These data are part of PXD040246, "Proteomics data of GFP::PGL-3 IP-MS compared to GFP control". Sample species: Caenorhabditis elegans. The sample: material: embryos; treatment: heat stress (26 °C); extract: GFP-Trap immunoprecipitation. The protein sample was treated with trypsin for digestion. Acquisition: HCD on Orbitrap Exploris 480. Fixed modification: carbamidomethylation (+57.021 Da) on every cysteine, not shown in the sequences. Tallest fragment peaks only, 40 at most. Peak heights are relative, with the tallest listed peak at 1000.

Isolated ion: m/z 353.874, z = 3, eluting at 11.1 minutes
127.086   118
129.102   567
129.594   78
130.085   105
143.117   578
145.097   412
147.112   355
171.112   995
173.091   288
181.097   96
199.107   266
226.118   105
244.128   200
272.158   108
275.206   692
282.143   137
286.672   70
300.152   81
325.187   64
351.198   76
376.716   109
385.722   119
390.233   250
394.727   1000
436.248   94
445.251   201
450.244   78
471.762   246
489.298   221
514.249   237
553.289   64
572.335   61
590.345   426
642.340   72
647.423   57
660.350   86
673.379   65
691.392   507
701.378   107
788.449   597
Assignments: 147.112 is y1, 275.206 is y2, 390.233 is y3, 489.298 is y4, 590.345 is y5, 691.392 is y6, 788.449 is y7, 394.727 is y7++, 445.251 is y8++, 171.112 is b2, 272.158 is b3, 129.102 is y1-H2O, 130.085 is y1-NH3, 129.594 is y2-NH3++, 572.335 is y5-H2O, 286.672 is y5-H2O++, 673.379 is y6-H2O, 385.722 is y7-H2O++, 436.248 is y8-H2O++, 471.762 is y9-H2O++, 351.198 is b4-H2O, 553.289 is b6-H2O, 143.117 is a2, 145.097 is AT-CO internal, 173.091 is AT internal, 181.097 is TP-H2O internal, 199.107 is TP internal, 244.128 is DK internal, 282.143 is TPT-H2O internal, 300.152 is TPT internal, 514.249 is PTTVD internal, 642.340 is PTTVDK internal
Call: VATPTTVDKK
Chance of being right: 0.99
Elemental formula: C46H82N12O16; Theoretical neutral mass: 1058.5972 Da; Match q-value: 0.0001; Stretches of unproven order: V1-A2